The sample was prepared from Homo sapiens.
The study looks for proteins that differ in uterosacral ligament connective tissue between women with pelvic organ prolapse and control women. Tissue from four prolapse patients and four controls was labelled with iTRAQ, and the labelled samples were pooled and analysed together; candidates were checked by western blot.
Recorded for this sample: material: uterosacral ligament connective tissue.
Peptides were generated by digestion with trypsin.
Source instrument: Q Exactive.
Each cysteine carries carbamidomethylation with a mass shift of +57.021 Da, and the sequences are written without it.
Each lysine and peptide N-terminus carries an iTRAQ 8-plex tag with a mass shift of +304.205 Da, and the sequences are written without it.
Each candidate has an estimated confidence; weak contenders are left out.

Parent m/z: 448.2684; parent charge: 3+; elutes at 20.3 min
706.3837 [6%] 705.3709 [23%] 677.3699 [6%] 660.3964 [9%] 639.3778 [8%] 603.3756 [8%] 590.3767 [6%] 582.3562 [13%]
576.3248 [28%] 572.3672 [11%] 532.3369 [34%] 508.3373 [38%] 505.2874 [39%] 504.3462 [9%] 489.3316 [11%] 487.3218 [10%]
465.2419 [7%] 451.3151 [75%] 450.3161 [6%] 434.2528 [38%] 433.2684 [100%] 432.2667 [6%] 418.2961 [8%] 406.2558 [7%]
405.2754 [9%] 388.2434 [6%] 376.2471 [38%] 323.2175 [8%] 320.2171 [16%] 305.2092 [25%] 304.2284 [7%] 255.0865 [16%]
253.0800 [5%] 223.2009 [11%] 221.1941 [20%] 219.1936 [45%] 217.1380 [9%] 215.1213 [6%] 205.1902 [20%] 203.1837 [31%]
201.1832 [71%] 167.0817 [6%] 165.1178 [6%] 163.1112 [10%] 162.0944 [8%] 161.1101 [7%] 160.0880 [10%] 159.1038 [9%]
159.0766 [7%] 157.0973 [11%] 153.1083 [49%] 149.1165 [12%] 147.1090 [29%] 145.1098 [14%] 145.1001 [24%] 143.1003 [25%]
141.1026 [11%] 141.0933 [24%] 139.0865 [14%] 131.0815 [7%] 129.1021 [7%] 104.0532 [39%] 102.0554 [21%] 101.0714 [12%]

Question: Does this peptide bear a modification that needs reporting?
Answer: No reportable modification.

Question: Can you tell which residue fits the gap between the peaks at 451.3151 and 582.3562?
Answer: Between the peaks lies a gap of 131.0411, matching methionine (M), for which the residue mass is 131.0405.

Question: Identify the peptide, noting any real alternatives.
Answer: QVAGTMK (99%)

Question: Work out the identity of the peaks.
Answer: imm(Q) 101.0714, imm(M) 104.0532, cleaved tag 305.2092, a1 405.2754, b1 433.2684, y1 451.3151, a2 504.3462, b2 532.3369, y2 582.3562, b3 603.3756, b4 660.3964

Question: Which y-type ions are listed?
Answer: y1 and y2.

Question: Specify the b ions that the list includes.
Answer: b1, b2, b3 and b4.

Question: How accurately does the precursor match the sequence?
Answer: The mass error is -4.9 ppm, as the calculated m/z is 448.2706.

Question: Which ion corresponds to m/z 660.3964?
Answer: The ion observed at m/z 660.3964 is b4. It represents the first 4 residues (QVAG), charge 1+.